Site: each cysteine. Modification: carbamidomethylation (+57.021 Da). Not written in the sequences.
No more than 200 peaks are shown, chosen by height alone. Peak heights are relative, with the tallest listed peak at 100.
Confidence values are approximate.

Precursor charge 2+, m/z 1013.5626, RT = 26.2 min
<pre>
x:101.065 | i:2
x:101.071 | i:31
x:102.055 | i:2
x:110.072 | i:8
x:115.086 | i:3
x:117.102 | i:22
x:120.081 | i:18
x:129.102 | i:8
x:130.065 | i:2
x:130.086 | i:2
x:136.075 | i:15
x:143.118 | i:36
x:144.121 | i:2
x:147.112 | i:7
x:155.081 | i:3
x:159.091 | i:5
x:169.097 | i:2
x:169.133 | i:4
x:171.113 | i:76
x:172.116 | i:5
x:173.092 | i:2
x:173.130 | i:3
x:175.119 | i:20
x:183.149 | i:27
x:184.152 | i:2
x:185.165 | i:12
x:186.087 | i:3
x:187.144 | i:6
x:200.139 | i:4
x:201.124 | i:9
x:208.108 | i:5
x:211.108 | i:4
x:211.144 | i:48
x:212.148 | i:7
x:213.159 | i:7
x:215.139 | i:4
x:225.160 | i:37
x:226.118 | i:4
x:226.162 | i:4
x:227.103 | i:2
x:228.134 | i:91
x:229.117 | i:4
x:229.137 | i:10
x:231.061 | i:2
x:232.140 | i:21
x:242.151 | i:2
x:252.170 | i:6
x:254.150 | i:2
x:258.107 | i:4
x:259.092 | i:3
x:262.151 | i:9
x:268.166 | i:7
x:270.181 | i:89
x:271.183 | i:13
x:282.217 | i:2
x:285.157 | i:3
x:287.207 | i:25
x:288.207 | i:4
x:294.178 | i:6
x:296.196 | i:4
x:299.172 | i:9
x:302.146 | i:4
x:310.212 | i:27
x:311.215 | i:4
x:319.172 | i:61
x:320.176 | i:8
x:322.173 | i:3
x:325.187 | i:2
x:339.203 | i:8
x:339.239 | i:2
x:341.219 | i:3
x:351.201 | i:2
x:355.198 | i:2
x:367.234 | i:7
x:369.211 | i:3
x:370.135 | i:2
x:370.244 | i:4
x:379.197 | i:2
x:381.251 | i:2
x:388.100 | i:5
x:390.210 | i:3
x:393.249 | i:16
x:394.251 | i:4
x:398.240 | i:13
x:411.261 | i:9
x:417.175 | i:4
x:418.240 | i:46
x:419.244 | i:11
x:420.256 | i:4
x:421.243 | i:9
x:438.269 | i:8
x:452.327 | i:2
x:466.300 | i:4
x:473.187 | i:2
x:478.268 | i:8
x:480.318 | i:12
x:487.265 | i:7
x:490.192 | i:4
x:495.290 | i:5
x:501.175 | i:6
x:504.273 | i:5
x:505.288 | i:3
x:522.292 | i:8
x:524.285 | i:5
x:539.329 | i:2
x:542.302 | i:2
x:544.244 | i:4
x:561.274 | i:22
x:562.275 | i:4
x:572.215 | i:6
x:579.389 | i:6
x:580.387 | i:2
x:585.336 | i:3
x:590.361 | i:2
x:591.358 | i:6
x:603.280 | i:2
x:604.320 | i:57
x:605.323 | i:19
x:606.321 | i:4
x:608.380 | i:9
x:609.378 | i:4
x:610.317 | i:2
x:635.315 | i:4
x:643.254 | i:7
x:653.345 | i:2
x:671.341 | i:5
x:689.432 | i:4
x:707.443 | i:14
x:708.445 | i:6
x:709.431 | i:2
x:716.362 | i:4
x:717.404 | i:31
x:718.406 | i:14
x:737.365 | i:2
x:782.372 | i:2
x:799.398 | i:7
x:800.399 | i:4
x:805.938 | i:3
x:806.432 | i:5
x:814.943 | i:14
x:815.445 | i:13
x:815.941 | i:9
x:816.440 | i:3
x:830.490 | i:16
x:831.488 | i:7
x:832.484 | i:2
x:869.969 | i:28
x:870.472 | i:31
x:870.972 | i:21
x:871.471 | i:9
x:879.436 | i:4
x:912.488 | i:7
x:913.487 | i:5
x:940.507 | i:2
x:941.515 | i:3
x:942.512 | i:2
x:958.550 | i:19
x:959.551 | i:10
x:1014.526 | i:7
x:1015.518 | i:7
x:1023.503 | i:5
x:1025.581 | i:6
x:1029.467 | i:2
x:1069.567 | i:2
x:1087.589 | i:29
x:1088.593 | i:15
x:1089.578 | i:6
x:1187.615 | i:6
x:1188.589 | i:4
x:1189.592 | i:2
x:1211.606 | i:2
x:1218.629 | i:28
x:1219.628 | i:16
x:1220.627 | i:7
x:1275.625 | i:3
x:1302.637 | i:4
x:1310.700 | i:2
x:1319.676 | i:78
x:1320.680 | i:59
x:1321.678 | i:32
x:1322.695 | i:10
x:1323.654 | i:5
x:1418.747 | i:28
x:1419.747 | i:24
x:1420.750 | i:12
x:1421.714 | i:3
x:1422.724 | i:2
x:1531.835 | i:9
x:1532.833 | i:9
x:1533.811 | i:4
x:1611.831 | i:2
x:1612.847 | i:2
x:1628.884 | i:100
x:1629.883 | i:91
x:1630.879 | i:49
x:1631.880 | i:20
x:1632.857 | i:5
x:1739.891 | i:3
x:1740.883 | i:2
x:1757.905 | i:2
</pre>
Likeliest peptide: GLVQPLVTMEQLLWVSGR
Confidence: 0.99
Lower-ranked matches: none found
Modifications: none | Molecular formula: C92H152N24O25S | Intensity explained: 75% | Protein's organism: Homo sapiens | Neutral mass: 2025.111 Da
Matched peaks:
101.07,Q immonium
102.06,E immonium
143.12,a2
144.12,a2 isotope
159.09,W immonium
171.11,b2
172.12,b2 isotope
173.13,int VT-CO
175.12,y1
183.15,int PL-CO
184.15,int PL-CO isotope
185.17,int LV-CO
200.14,int VQ-CO
201.12,int VT
211.14,int PL
212.15,int PL isotope
213.16,int LV
226.12,int QP
228.13,int VQ
229.14,int VQ isotope
232.14,y2
242.15,int QL
252.17,b3-H2O
258.11,int EQ
270.18,b3
271.18,b3 isotope
302.15,y3-NH3
310.21,int PLV
311.22,int PLV isotope
319.17,y3
320.18,y3 isotope
325.19,int VQP
339.20,int QPL
341.22,int LVQ
370.24,a4
398.24,b4
411.26,int PLVT
418.24,y4
419.24,y4 isotope
438.27,int LVQP
478.27,b5-NH3
495.29,b5
542.30,int PLVTM
590.36,b6-H2O
604.32,y5
605.32,y5 isotope
606.32,y5 2nd isotope
608.38,b6
609.38,b6 isotope
671.34,int PLVTME
689.43,b7-H2O
707.44,b7
708.45,b7 isotope
717.40,y6
718.41,y6 isotope
805.94,y14-H2O++
806.43,y14-NH3++
814.94,y14++
815.45,y14++ isotope
815.94,y14++ 2nd isotope
816.44,y14++ 3rd isotope
830.49,y7
831.49,y7 isotope
832.48,y7 2nd isotope
869.97,y15-H2O++
870.47,y15-H2O++ isotope
870.97,y15-H2O++ 2nd isotope
871.47,y15-H2O++ 3rd isotope
941.52,y8-NH3
942.51,y8-NH3 isotope
958.55,y8
959.55,y8 isotope
1087.59,y9
1088.59,y9 isotope
1218.63,y10
1219.63,y10 isotope
1220.63,y10 2nd isotope
1319.68,y11
1320.68,y11 isotope
1321.68,y11 2nd isotope
1418.75,y12
1419.75,y12 isotope
1420.75,y12 2nd isotope
1531.84,y13
1532.83,y13 isotope
1628.88,y14
1629.88,y14 isotope
1630.88,y14 2nd isotope
1631.88,y14 3rd isotope

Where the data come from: The sample comes from Homo sapiens. Fragmentation technique: HCD.